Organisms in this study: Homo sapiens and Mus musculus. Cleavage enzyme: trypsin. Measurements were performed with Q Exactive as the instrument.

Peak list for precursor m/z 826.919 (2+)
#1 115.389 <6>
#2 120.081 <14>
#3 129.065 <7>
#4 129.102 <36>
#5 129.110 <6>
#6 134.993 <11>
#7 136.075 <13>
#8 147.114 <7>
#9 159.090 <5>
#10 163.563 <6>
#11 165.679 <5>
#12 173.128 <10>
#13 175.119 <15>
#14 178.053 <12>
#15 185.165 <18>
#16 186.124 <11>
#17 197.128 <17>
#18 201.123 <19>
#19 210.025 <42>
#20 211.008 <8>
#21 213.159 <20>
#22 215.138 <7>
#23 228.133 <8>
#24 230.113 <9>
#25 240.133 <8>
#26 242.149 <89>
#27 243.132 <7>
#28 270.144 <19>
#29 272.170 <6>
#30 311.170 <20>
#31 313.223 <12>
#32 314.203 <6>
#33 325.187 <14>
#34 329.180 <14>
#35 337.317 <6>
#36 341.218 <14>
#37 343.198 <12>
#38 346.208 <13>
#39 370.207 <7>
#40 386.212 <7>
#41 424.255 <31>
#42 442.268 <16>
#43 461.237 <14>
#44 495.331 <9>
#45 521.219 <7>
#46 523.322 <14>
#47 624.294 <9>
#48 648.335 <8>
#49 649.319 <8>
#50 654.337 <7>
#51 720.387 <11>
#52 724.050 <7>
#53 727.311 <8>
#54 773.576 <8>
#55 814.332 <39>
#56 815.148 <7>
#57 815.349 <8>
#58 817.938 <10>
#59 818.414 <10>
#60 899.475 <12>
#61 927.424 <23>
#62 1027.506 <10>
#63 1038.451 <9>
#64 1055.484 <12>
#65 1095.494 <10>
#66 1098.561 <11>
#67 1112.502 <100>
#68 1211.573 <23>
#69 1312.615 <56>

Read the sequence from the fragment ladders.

The precursor is at m/z 826.919, its charge is 2+, and its neutral mass is 1651.823 Da.

With water plus a proton (19.018) as the starting point, the y ladder from the C-terminus reads:
y1 147.114: +128.096 = K
y3 346.208: +199.094 = maybe A + Q; order not shown
y4 461.237: +115.029 = D
y5 624.294: +163.057 = Y
y6 727.311: +103.017 = C
y7 814.332: +87.021 = S
y8 927.424: +113.092 = L/I
y9 1055.484: +128.060 = Q
y10 1112.502: +57.018 = G
y11 1211.573: +99.071 = V
y12 1312.615: +101.042 = T
What remains between the final y ion and the whole peptide (MH+)? 340.22 = a stretch that the mass alone does not identify

Stepping through the b ions from the N-terminus, beginning from a proton (1.007):
b(n) 129.065: +128.058 = maybe Q, or A + G; order not shown
b(n) 242.149: +113.084 = L/I
b(n) 341.218: +99.069 = V
b(n) 442.268: +101.050 = T

Putting the steps together: [128.058]LVTVGQLSCYD[199.094]K. This is not a full sequence. L is written for L/I.

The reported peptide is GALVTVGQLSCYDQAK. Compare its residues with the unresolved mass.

128.058 = GA (calculated 128.059)
199.094 = QA (calculated 199.096)
Whole peptide: calculated 1651.824 Da, measured 1651.823.

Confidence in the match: 99%
Annotated peaks: 129.065 = b2; 129.102 = y1-H2O; 136.075 = imm(Y); 147.114 = y1; 185.165 = internal LV-CO; 201.123 = y2-NH3; 213.159 = internal LV; 242.149 = b3; 313.223 = a4; 329.180 = y3-NH3; 341.218 = b4; 346.208 = y3; 424.255 = b5-H2O; 442.268 = b5; 461.237 = y4; 523.322 = b6-H2O; 624.294 = y5; 727.311 = y6; 814.332 = y7; 818.414 = parent-NH3 2+; 927.424 = y8; 1038.451 = y9-NH3; 1055.484 = y9; 1095.494 = y10-NH3; 1112.502 = y10; 1211.573 = y11; 1312.615 = y12